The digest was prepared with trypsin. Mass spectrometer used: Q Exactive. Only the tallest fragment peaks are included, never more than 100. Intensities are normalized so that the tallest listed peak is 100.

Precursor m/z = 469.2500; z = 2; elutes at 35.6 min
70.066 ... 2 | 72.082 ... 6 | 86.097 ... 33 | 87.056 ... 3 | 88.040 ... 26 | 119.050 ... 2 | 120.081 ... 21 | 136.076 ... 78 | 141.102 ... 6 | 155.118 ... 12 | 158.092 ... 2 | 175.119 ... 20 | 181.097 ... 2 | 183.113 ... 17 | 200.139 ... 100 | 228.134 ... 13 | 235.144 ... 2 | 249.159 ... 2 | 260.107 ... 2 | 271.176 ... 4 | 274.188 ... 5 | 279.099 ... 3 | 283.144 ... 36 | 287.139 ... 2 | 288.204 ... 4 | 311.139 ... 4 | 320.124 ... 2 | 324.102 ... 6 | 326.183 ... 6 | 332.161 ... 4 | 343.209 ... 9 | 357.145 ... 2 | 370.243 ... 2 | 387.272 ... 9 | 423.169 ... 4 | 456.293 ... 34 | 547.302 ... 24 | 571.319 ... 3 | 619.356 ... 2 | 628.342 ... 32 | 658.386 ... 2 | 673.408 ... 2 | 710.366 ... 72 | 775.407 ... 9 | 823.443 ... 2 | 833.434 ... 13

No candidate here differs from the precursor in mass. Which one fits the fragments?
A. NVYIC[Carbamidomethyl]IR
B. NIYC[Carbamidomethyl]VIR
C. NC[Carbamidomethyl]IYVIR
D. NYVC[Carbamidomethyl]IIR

Answer: B (NIYC[Carbamidomethyl]VIR). The matched b and y ions number 3 for A, 7 for B, 4 for C and 3 for D.

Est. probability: 99%
Assignments: Imm-V = 72.08; Imm-L/I = 86.10; a1 = 87.06; Imm-Y = 136.08; y1-NH3 = 158.09; y1 = 175.12; a2 = 200.14; b2 = 228.13; internal C[Carbamidomethyl]V = 260.11; y2-NH3 = 271.18; y2 = 288.20; internal YC[Carbamidomethyl] = 324.10; y3-NH3 = 370.24; y3 = 387.27; internal YC[Carbamidomethyl]V = 423.17; y4 = 547.30; y5 = 710.37; y6 = 823.44
Likely interfering peptide: YFGDIPAR (2+), giving b2 = 311.14; y3 = 343.21; y4 = 456.29; y5 = 571.32; y6 = 628.34; y7 = 775.41